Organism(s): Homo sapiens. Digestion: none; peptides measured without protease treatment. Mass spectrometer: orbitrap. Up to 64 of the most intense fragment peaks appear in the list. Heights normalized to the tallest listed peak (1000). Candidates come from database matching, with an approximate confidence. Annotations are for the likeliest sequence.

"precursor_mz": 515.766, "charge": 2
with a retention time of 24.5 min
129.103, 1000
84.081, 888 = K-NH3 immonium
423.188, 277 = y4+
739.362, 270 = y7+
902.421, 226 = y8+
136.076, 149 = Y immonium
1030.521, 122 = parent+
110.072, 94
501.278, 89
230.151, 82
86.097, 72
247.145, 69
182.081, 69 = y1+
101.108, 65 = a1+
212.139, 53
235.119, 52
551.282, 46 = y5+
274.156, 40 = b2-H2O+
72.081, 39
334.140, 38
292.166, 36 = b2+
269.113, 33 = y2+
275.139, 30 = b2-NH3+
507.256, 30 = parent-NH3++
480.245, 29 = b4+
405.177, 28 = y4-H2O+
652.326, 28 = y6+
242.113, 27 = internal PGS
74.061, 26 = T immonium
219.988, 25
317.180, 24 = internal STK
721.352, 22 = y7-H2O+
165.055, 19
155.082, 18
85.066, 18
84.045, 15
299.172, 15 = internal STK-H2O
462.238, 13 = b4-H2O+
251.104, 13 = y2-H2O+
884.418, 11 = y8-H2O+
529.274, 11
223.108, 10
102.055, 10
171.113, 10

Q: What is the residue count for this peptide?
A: Number of residues: 9.

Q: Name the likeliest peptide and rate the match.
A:
  KYSTKPGSY (confidence 0.99)

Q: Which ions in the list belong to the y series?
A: y1, y2, y4, y5, y6, y7 and y8.

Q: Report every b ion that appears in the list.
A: b2 and b4.